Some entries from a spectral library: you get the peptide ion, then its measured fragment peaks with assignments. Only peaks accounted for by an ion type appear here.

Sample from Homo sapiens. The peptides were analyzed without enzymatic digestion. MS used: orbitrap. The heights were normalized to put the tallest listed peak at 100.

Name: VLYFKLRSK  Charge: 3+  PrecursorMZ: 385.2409
x=84.081 y=31 [imm K-NH3]
x=86.097 y=100 [imm L/I]
x=112.087 y=5 [imm R-NH3]
x=120.081 y=63 [imm F]
x=129.102 y=71 [y1-H2O]
x=136.076 y=21 [imm Y]
x=147.113 y=8 [y1]
x=185.165 y=14 [a2]
x=503.331 y=7 [y4]
x=504.303 y=55 [b8^2+]
x=631.426 y=10 [y5]
x=778.491 y=23 [y6]
x=941.557 y=31 [y7]
x=1054.642 y=19 [y8]
Confidence: 99%

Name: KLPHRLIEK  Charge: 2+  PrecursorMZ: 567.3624
x=84.081 y=12 [imm K-NH3]
x=86.097 y=4 [imm L/I]
x=110.072 y=2 [imm H]
x=112.087 y=1 [imm R-NH3]
x=129.102 y=32 [y1-H2O]
x=130.087 y=2 [y1-NH3]
x=147.113 y=4 [y1]
x=224.176 y=1 [b2-H2O]
x=242.187 y=3 [b2]
x=258.145 y=2 [y2-H2O]
x=276.156 y=1 [y2]
x=494.311 y=1 [b8^2+]
x=617.389 y=1 [PHRLI internal]
x=658.428 y=1 [y5]
x=746.429 y=4 [PHRLIE internal]
x=795.489 y=5 [y6]
x=858.572 y=1 [b7]
x=874.534 y=6 [y7-H2O]
x=875.517 y=1 [y7-NH3]
x=892.536 y=100 [y7]
x=987.619 y=1 [b8]
x=1005.627 y=13 [y8]
x=1133.720 y=50 [p]
Confidence: 99%

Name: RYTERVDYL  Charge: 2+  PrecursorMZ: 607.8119
x=132.102 y=3 [y1]
x=136.076 y=45 [imm Y]
x=295.166 y=3 [y2]
x=403.221 y=2 [b6^2+]
x=421.221 y=2 [b3]
x=542.265 y=2 [b8^2+]
x=550.264 y=6 [b4]
x=665.364 y=3 [y5]
x=678.371 y=2 [a5]
x=689.338 y=16 [b5-NH3]
x=706.365 y=12 [b5]
x=788.409 y=4 [b6-NH3]
x=895.455 y=9 [y7]
x=903.434 y=47 [b7-NH3]
x=920.461 y=74 [b7]
x=1058.519 y=13 [y8]
x=1066.497 y=5 [b8-NH3]
x=1214.619 y=100 [p]
Confidence: 99%